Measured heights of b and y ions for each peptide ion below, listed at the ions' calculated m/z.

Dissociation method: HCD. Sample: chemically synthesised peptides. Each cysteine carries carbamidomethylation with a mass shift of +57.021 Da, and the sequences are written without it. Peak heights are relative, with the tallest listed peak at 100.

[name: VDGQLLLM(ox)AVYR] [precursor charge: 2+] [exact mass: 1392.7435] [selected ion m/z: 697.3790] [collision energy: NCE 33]
175.119; 24 [y1]
215.103; 55 [b2]
272.124; 11 [b3]
338.182; 32 [y2]
384.707; 3 [y6²⁺]
400.183; 28 [b4]
437.251; 13 [y3]
441.249; 3 [y7²⁺]
508.288; 31 [y4]
513.267; 14 [b5]
626.351; 7 [b6]
655.323; 52 [y5]
768.407; 100 [y6]
881.491; 97 [y7]
994.575; 55 [y8]
1122.634; 3 [y9]
1179.655; 12 [y10]
1294.682; 9 [y11]

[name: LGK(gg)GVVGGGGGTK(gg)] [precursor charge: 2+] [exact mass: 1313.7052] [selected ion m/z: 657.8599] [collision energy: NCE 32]
171.113; 3 [b2]
261.156; 81 [y1]
362.203; 39 [y2]
413.251; 77 [b3]
419.225; 22 [y3]
470.272; 14 [b4]
476.246; 19 [y4]
533.268; 43 [y5]
569.341; 50 [b5]
572.807; 15 [y11²⁺]
590.289; 36 [y6]
601.318; 16 [y12²⁺]
647.311; 100 [y7]
668.409; 43 [b6]
725.430; 9 [b7]
746.379; 64 [y8]
782.452; 5 [b8]
839.473; 4 [b9]
845.448; 18 [y9]
896.495; 5 [b10]
902.469; 42 [y10]
953.516; 5 [b11]
1054.564; 10 [b12]
1144.607; 2 [y11]
1201.628; 5 [y12]

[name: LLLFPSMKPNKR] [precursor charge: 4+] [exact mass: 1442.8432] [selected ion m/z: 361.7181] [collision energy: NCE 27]
175.119; 9 [y1]
227.175; 50 [b2]
257.658; 2 [y4²⁺]
303.214; 1 [y2]
319.848; 39 [y8³⁺]
321.706; 10 [y5²⁺]
340.259; 15 [b3]
368.871; 3 [y9³⁺]
387.226; 9 [y6²⁺]
417.257; 2 [y3]
430.742; 54 [y7²⁺]
479.269; 100 [y8²⁺]
487.328; 3 [b4]
514.310; 68 [y4]
552.803; 21 [y9²⁺]
609.345; 3 [y10²⁺]
642.405; 14 [y5]
773.445; 9 [y6]
860.477; 9 [y7]
957.530; 1 [y8]